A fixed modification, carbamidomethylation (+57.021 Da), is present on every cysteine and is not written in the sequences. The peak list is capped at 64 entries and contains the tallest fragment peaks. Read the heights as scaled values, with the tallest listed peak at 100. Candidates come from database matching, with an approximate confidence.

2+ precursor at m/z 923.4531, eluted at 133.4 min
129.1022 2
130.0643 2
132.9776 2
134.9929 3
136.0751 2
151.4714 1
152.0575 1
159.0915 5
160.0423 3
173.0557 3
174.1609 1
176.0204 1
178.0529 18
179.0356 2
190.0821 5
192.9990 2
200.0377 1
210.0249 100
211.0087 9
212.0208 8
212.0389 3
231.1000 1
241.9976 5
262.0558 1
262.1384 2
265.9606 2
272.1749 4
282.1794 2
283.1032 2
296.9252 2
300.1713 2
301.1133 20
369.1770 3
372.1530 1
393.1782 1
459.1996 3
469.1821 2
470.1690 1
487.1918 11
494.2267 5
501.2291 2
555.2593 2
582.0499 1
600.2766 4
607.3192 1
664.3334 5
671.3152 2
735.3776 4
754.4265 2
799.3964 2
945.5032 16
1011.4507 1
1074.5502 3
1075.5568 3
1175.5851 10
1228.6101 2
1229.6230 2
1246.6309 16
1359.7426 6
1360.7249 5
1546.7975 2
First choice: DGQWIATEPLAGLTMDK [high, 99%]
Modifications: none
Chemical formula: C81H128N20O27S
Intensity explained: 38%
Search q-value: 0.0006
Protein match: Galactose/methyl galactoside import ATP-binding protein MglA (mglA, Q8X5D9)
Organism: Escherichia coli
Stretches of unproven order: D1-G2, P9-L10, D16-K17
Fragment matches:
129.1022  y1-H2O
159.0915  W immonium
173.0557  b2
262.1384  y2
282.1794  int. PLA
283.1032  b3-H2O
301.1133  b3
393.1782  y3
459.1996  a4
469.1821  b4-H2O
470.1690  b4-NH3
487.1918  b4
494.2267  y4
600.2766  b5
607.3192  y5
664.3334  y6
671.3152  b6
735.3776  y7
945.5032  y9
1074.5502  y10
1075.5568  y10 isotope
1175.5851  y11
1228.6101  y12-H2O
1229.6230  y12-NH3
1246.6309  y12

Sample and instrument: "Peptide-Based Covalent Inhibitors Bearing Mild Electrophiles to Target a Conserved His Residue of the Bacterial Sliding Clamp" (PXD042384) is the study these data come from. The sample originates from Escherichia coli. Digestion enzyme: trypsin. The mass spectrometer was Q Exactive.